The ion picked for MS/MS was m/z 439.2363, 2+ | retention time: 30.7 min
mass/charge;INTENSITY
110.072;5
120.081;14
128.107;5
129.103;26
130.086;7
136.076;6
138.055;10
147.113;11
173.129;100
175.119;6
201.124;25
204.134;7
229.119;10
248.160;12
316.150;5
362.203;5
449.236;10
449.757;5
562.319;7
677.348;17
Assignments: 147.113 (y1), 248.160 (y2), 362.203 (y3), 449.236 (y4), 562.319 (y5), 677.348 (y6), 201.124 (b2), 316.150 (b3), 129.103 (y1-H2O), 130.086 (y1-NH3), 173.129 (a2), 229.119 (int LD)
Hits:
- SLDLSNTK (prob. 0.99)
Modifications: none
Elemental formula: C36H64N10O15
Calculated mass: 876.4553 Da
Precursor error: +3.2 ppm
Bonds covered: 6 of 7
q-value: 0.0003
From protein: C4a anaphylatoxin (LOC100059239, A0A9L0R7H5)
Protein positions: 368-375
Precursor neutral mass: 876.458 Da
Specificity: one end was not made by the enzyme

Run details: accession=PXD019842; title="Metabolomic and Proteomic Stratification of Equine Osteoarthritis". The sample comes from Equus caballus. Experimental condition: material: synovial fluid; extract: ProteoMiner depleted. Digestion was done with trypsin. Instrument: Q Exactive.